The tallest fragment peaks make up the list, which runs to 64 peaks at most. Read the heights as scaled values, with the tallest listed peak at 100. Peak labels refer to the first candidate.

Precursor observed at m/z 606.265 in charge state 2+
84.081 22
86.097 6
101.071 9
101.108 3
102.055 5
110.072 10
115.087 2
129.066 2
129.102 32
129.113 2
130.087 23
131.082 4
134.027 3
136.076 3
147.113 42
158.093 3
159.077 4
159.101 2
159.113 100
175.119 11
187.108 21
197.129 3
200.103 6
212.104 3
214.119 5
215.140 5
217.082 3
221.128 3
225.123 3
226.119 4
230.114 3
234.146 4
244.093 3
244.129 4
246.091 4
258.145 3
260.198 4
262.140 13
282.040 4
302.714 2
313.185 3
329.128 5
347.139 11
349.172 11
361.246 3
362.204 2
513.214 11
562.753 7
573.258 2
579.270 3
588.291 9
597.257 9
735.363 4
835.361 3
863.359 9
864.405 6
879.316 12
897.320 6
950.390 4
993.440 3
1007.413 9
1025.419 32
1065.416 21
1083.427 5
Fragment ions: -
Candidate: no reliable match

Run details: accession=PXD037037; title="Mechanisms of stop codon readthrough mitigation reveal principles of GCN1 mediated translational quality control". Organisms in this study: Caenorhabditis elegans and Homo sapiens. Digested with trypsin. Note that the data were acquired on Q Exactive HF with HCD fragmentation.